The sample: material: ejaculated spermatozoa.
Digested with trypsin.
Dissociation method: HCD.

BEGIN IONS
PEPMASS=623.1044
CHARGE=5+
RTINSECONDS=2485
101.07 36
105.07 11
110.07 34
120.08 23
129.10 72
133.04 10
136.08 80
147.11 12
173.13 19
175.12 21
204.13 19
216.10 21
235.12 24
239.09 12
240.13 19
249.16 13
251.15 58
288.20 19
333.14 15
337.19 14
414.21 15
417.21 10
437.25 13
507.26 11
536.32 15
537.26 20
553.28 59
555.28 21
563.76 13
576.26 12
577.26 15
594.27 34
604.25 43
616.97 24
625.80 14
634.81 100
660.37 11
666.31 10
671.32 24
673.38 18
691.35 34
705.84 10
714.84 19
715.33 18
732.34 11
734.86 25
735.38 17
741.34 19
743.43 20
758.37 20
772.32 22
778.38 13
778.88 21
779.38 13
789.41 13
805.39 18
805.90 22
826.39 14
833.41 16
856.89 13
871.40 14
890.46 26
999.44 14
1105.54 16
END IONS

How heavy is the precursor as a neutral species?
Neutral mass = 5 × (m/z − 1.00728) = 3110.486 Da.

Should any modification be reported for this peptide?
Yes. To report: deamidation on N6.

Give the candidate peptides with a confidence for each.
LHYGEN[Deamidated]GVQKDVSQSSIYSQTEEKAQGK (0.99)

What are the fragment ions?
y11(2+) (634.81), Imm-Y (136.08), y1-H2O (129.10), y10(2+) (553.28), b2 (251.15), Imm-Q (101.07), y12(2+) (691.35), Imm-H (110.07), y8 (890.46), y13(2+) (734.86), b12(2+) (671.32), b7 (772.32), y14(2+) iso1 (778.88), b10-H2O(2+) (555.28), SQ internal (216.10), y2 (204.13), b13(2+) (714.84), b20(3+) (741.34), y15-H2O(2+) (833.41), y10 (1105.54), b3 (414.21), y11-H2O(2+) (625.80), b8 (871.40), b9 (999.44), y14(2+) (778.38), y7 (789.41), b16-H2O(2+) (856.89), y1 (147.11), y6 (660.37), b13-H2O(2+) (705.84)

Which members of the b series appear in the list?
b2, b3, b7, b8, b9, b12, b13 and b20.

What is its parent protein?
Semenogelin-1 (SEMG1, P04279), residues 298 to 325.